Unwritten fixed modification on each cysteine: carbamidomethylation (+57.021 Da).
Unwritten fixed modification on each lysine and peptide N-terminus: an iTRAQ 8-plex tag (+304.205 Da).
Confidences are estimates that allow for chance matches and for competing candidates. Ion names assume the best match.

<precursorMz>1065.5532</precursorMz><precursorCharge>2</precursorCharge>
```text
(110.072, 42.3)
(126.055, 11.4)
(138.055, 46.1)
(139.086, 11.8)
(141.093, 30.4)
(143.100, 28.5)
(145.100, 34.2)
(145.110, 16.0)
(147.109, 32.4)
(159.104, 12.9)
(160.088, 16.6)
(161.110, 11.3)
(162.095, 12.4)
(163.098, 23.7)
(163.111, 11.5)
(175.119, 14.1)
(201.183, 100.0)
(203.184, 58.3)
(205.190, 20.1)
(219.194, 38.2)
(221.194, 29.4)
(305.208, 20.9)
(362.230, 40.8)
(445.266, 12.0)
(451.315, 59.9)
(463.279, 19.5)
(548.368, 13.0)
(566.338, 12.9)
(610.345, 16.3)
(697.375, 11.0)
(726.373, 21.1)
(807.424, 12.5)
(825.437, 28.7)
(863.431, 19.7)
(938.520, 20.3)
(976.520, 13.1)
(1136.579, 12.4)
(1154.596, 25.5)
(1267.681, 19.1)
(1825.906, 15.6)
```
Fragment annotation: 451.315 [y1+], 566.338 [y2+], 726.373 [y3+], 863.431 [y4+], 976.520 [y5+], 362.230 [b1+], 463.279 [b2+], 610.345 [b3+], 697.375 [b4+], 825.437 [b5+], 938.520 [b6+], 1154.596 [b8+], 1267.681 [b9+], 445.266 [b2-H2O+], 807.424 [b5-H2O+], 1136.579 [b8-H2O+], 110.072 [Imm-H]
Proposed peptide: GTFSQLSELHCDK (99%)
Mods: only the fixed ones
Molecular formula: C78[13C]14H148N24[15N]2O29S
Error: -5.5 ppm
Share of listed intensity explained: 39%
Bond coverage: 11 of 12
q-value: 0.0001
From protein: Hemoglobin subunit delta (HBD, P02042)
Organism: Homo sapiens

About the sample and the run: Organism of origin: Homo sapiens. Sample details: material: uterosacral ligament connective tissue. The digesting enzyme was trypsin. MS/MS acquired on Q Exactive.